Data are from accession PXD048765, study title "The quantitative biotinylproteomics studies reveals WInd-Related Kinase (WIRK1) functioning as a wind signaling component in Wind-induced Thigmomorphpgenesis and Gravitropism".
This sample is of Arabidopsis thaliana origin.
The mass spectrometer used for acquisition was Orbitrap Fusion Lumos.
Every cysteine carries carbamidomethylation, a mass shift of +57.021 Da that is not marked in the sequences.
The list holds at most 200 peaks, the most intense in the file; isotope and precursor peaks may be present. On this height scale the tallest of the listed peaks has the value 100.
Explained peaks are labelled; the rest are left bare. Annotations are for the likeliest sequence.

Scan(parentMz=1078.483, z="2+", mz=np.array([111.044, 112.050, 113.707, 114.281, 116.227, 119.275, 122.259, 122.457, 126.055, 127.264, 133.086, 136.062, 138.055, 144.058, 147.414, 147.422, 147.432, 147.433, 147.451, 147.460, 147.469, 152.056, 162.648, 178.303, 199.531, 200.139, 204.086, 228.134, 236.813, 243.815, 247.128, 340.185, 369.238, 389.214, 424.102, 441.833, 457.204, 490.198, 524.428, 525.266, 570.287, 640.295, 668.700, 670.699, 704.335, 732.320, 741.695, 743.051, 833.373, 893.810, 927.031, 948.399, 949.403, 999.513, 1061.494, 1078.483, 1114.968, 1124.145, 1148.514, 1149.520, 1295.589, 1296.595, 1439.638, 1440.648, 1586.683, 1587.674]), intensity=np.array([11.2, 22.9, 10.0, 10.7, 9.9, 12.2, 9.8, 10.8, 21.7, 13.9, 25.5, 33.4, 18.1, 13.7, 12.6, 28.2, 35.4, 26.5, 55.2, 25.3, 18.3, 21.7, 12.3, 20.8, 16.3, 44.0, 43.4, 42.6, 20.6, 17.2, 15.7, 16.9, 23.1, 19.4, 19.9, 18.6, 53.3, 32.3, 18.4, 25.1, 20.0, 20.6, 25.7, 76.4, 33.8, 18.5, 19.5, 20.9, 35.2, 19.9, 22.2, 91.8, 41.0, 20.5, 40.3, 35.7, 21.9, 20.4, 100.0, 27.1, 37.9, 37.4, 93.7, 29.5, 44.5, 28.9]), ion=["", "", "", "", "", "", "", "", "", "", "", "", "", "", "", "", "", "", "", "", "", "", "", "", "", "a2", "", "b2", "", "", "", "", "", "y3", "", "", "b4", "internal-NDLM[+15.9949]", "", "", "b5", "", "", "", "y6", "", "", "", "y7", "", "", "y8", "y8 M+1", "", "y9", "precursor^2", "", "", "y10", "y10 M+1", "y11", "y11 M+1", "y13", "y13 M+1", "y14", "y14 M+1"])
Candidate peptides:
* NINDLM[+15.9949]GSFSIDENNSNQK [high, 99%]
Explained intensity: 47%
Taxon: Arabidopsis thaliana
Neutral mass: 2154.951 Da
Order not fixed by the main ion series: N1-I2, N3-D4, G7-S8, N14-S16, N17-K19